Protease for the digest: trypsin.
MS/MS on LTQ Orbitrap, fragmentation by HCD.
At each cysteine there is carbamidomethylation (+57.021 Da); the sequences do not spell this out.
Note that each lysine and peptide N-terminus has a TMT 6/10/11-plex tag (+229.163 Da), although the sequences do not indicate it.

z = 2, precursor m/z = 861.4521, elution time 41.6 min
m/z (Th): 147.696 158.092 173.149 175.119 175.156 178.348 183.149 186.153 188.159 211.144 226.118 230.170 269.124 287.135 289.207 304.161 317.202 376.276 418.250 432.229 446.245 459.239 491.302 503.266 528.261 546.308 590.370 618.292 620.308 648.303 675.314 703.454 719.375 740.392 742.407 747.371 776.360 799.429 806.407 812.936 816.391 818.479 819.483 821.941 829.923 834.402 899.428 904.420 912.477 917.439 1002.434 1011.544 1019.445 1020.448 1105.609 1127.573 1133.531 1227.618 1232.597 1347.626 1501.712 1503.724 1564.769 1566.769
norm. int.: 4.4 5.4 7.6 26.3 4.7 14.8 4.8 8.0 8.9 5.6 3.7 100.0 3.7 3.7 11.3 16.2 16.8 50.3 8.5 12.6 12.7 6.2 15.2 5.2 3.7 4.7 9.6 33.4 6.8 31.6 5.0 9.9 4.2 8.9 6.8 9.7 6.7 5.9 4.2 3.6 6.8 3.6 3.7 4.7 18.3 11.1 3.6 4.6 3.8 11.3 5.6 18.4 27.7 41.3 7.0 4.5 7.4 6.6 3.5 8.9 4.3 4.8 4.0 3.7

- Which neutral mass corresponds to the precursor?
  It is 1720.890 Da, since (m/z − 1.00728) × 2 gives that value.

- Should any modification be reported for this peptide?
  Nope.

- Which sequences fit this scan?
  SEGDGTQDIVDK, probability 0.99

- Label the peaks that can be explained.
  m/z 376.276: y1
m/z 491.302: y2
m/z 590.370: y3
m/z 703.454: y4
m/z 818.479: y5
m/z 317.202: b1
m/z 446.245: b2
m/z 503.266: b3
m/z 618.292: b4
m/z 675.314: b5
m/z 776.360: b6
m/z 904.420: b7
m/z 1019.445: b8
m/z 289.207: a1
m/z 418.250: a2
m/z 269.124: int(GTQ-H2O)
m/z 287.135: int(GTQ)
m/z 230.170: whole tag
m/z 819.483: y5 M+1

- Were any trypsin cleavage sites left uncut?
  Zero missed sites.

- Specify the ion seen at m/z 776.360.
  Ion b6 is the peak at m/z 776.360: the first 6 residues (SEGDGT), charge 1+.

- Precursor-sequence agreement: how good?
  The calculated m/z equals 861.4515; accordingly, the error equals +0.7 ppm.